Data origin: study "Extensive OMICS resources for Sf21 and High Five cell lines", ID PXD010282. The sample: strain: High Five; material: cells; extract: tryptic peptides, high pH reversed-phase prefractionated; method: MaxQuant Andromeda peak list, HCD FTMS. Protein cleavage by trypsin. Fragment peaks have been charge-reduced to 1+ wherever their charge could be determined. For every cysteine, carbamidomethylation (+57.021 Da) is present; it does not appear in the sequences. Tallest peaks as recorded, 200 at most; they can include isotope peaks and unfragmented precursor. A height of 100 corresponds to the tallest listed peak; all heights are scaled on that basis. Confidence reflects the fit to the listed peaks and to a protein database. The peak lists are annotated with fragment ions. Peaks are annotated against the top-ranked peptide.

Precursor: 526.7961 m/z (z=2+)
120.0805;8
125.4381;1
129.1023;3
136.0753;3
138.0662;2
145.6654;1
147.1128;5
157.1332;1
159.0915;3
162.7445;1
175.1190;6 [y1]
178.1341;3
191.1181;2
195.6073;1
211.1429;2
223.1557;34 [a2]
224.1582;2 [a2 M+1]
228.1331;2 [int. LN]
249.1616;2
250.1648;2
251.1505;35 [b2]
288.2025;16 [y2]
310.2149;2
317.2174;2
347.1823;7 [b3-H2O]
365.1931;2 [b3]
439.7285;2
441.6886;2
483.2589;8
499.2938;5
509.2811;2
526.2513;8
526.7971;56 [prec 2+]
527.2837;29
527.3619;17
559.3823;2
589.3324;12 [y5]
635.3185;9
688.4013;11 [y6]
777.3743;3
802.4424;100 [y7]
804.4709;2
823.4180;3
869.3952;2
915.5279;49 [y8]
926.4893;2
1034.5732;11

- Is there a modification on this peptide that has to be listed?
  No, none to report.

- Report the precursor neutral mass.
  1051.578 Da = 2 × (m/z − 1.00728).

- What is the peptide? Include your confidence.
  HLNVATEIR, confident

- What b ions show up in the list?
  b2 and b3.

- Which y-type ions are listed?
  y1, y2, y5, y6, y7 and y8.

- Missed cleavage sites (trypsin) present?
  No site was missed.